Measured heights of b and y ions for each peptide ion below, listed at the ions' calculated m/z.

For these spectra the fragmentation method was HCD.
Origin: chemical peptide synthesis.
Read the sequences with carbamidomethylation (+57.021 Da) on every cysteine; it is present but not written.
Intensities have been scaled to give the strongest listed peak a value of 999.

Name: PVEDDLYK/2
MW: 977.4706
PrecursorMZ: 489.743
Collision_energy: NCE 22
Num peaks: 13
147.113 162 y1
197.128 381 b2
310.176 47 y2
326.171 59 b3
423.260 112 y3
441.198 75 b4
538.287 70 y4
556.225 124 b5
653.314 94 y5
669.309 62 b6
782.357 999 y6
832.372 59 b7
881.425 375 y7

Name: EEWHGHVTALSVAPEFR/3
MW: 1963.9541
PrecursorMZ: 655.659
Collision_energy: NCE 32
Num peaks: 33
175.119 131 y1
226.119 7 y3++
259.092 72 b2
274.645 235 y4++
310.164 59 y5++
322.187 379 y2
388.659 128 b6++
403.214 16 y7++
438.193 113 b7++
451.230 61 y3
488.717 264 b8++
524.236 519 b9++
548.283 997 y4
580.778 126 b10++
582.231 33 b4
619.320 896 y5
624.294 129 b11++
639.252 34 b5
692.373 13 y13++
718.388 465 y6
760.902 42 y14++
776.311 219 b6
805.420 999 y7
853.942 25 y15++
875.379 120 b7
918.504 257 y8
976.427 29 b8
989.541 202 y9
1047.464 122 b9
1090.589 129 y10
1160.548 40 b10
1189.658 17 y11
1247.580 32 b11

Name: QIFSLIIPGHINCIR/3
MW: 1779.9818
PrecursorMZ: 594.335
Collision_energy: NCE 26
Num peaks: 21
175.119 21 y1
242.150 106 b2
288.203 7 y2
389.218 29 b3
406.713 69 y6++
435.224 29 y7++
483.751 999 y8++
540.293 384 y9++
562.277 70 y4
589.334 20 b5
596.835 190 y10++
653.377 138 y11++
675.361 75 y5
696.893 208 y12++
702.419 21 b6
770.427 297 y13++
812.420 23 y6
826.969 11 y14++
869.441 46 y7
966.494 633 y8
1079.578 60 y9

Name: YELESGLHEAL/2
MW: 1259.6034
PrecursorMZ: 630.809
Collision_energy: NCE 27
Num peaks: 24
132.102 53 y1
203.139 28 y2
293.113 999 b2
332.182 11 y3
363.693 5 y7++
406.197 150 b3
465.222 15 b8++
469.241 135 y4
484.756 58 y9++
529.743 55 b9++
535.240 66 b4
549.277 10 y10++
565.262 81 b10++
582.325 27 y5
639.346 115 y6
679.293 6 b6
726.378 411 y7
792.377 9 b7
855.421 396 y8
929.436 20 b8
968.505 934 y9
1058.479 27 b9
1097.547 133 y10
1129.516 33 b10

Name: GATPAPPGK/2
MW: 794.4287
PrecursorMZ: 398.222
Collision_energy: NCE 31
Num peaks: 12
129.066 53 b2
147.113 50 y1
199.624 15 y4++
204.134 36 y2
230.114 85 b3
283.668 279 y6++
301.187 194 y3
334.192 38 y7++
398.240 999 y4
469.277 148 y5
566.330 198 y6
667.377 19 y7

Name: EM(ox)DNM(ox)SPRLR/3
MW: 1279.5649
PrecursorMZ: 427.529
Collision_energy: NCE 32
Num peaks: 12
175.119 118 y1
222.656 9 y3++
271.182 159 y4++
277.085 9 b2
288.203 15 y2
314.698 300 y5++
388.216 232 y6++
445.237 496 y7++
502.751 999 y8++
541.357 32 y4
576.268 14 y9++
628.389 11 y5

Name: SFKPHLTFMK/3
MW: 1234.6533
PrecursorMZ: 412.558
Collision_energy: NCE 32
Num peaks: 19
147.113 999 y1
278.153 799 y2
299.161 203 b5++
355.703 123 b6++
388.710 549 y6++
406.227 390 b7++
425.222 436 y3
437.236 872 y7++
479.761 163 b8++
501.284 563 y8++
526.269 928 y4
545.281 51 b9++
597.314 720 b5
639.353 675 y5
710.398 36 b6
776.412 424 y6
811.446 90 b7
873.465 810 y7
958.515 54 b8

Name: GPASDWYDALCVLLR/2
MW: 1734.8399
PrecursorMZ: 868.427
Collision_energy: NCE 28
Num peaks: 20
155.081 424 b2
175.119 279 y1
226.119 318 b3
288.203 72 y2
313.151 135 b4
401.287 197 y3
428.178 275 b5
500.355 72 y4
614.257 119 b6
660.386 370 y5
773.470 274 y6
777.320 72 b7
844.507 565 y7
892.347 45 b8
959.534 978 y8
1122.598 999 y9
1308.677 564 y10
1423.704 300 y11
1510.736 212 y12
1581.773 117 y13

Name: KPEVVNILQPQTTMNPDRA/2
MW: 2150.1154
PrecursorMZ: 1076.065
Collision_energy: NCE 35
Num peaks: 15
226.155 496 b2
246.156 999 y2
355.198 354 b3
454.266 424 b4
458.236 320 y4
553.334 222 b5
572.279 124 y5
667.377 180 b6
703.319 82 y6
780.461 161 b7
804.367 118 y7
893.545 101 b8
905.415 74 y8
1021.604 37 b9
1033.473 59 y9